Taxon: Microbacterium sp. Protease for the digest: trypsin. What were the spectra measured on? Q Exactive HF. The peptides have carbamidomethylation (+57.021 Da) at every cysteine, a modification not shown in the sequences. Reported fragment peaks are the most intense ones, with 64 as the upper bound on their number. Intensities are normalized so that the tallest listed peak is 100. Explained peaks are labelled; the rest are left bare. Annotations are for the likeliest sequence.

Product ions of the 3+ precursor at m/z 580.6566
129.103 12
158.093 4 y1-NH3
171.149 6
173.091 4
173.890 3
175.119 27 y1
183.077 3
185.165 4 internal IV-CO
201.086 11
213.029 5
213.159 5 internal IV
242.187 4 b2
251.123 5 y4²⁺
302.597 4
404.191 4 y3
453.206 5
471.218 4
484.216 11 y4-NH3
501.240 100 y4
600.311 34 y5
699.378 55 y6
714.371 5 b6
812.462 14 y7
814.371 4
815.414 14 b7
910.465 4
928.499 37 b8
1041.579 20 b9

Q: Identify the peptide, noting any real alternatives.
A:
1. LKEEVDTLIVVPNDR - almost certain, 99%

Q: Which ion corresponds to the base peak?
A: m/z 501.240 is due to y4, that is, the last 4 residues (PNDR), charge 1+.

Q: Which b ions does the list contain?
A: b2, b6, b7, b8 and b9.